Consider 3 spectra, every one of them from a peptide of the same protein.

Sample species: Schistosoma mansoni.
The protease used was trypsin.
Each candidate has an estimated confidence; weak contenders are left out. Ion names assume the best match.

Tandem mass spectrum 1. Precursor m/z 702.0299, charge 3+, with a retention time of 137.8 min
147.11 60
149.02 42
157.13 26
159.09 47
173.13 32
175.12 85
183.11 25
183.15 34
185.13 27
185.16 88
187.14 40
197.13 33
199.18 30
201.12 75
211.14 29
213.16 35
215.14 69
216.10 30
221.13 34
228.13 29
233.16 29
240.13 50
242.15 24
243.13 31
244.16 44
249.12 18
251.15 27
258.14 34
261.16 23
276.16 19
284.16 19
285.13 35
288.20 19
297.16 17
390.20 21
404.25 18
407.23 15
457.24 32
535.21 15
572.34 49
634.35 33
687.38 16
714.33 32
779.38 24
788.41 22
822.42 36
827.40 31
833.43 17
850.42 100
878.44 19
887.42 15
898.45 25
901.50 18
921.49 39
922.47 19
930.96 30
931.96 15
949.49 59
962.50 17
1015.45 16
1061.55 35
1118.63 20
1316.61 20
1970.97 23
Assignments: y1+ +K at 147.11, y2+ +P at 244.16, y3+ +Y at 407.23, y5+ +FC(+57.02) at 714.33, y6+ +L at 827.40, y7+ +A at 898.45, b2+ +TF at 249.12, b6+ at 779.38, b6++ at 390.20, b7+ +A at 850.42, b8+ +V at 949.49, b16++ at 930.96, a2+ at 221.13, a7+ at 822.42, a8+ at 921.49, internal-VSA-H2O at 240.13, internal-VSA at 258.14
Proposed peptide: TFYRPNAVVSAALFC(+57.02)YPK
Confidence: secure

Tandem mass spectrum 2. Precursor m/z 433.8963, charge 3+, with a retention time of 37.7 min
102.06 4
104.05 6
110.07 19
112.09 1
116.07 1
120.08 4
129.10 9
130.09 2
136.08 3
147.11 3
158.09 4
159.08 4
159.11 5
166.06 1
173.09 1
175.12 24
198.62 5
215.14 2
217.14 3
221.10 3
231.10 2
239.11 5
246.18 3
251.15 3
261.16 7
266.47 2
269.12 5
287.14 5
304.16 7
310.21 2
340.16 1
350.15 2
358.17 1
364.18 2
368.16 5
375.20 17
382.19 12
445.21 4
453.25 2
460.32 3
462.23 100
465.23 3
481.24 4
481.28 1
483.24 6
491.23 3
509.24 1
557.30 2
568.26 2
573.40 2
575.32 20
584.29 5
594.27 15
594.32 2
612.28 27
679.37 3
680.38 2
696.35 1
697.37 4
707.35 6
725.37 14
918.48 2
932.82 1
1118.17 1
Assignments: y1+ +R at 175.12, y2+ +E at 304.16, y3+ +A at 375.20, y4+ +S at 462.23, y5+ +L at 575.32, y8+ +TEL at 918.48, b3+ +MIH at 382.19, b4+ +T at 483.24, b5+ +E at 612.28, b6+ +L at 725.37, y1-NH3+ at 158.09, y2-NH3+ at 287.14, y3-NH3+ at 358.17, y4-NH3+ at 445.21, y5-H2O+ at 557.30, b3-H2O+ at 364.18, b4-H2O+ at 465.23, b5-H2O+ at 594.27, b6-H2O+ at 707.35, a2+ at 217.14, a5+ at 584.29, a6+ at 697.37, internal-SA at 159.08, internal-HT-H2O at 221.10, internal-TE at 231.10, internal-HT at 239.11, internal-IH at 251.15, internal-HTE-H2O at 350.15, internal-HTE at 368.16, internal-IHTE at 481.24, immonium E at 102.06, immonium M at 104.05, immonium H at 110.07, immonium R-NH3 at 112.09
Proposed peptide: MIHTELLSAER
Confidence: secure

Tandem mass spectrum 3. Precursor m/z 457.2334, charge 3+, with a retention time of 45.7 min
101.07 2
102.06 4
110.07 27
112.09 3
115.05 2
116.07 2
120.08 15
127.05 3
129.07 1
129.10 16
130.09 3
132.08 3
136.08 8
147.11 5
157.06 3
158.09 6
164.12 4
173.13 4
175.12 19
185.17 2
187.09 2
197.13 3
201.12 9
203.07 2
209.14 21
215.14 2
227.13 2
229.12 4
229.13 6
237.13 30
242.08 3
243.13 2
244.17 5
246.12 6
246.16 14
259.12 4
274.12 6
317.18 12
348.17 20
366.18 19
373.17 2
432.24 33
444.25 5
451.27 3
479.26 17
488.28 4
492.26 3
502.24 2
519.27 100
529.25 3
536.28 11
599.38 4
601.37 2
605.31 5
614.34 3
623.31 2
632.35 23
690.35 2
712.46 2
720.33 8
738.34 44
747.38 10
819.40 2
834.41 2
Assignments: y1+ +R at 175.12, y2+ +A at 246.16, y3+ +W at 432.24, y4+ +S at 519.27, y5+ +L at 632.35, y6+ +D at 747.38, y7+ +S at 834.41, b2+ +HV at 237.13, b3+ +E at 366.18, b4+ +I at 479.26, b5+ +G at 536.28, b6+ +S at 623.31, b7+ +D at 738.34, y1-NH3+ at 158.09, y2-NH3+ at 229.13, y4-NH3+ at 502.24, y5-H2O+ at 614.34, b3-H2O+ at 348.17, b6-H2O+ at 605.31, b7-H2O+ at 720.33, a2+ at 209.14, a4+ at 451.27, internal-LS-CO at 173.13, internal-LS at 201.12, internal-SD at 203.07, internal-EI-CO at 215.14, internal-VE at 229.12, internal-EI at 243.13, internal-SW-CO at 246.12, internal-SW at 274.12, internal-IGSD at 373.17, immonium E at 102.06, immonium H at 110.07, immonium R-NH3 at 112.09
Proposed peptide: HVEIGSDLSWAR
Confidence: secure

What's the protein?
Ig-like domain-containing protein (A0A5K4FAN4).

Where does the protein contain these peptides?
HVEIGSDLSWAR (245-256), MIHTELLSAER (497-507), TFYRPNAVVSAALFCYPK (1050-1067).

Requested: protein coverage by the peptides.
A total of 41 of 1092 residues (4%).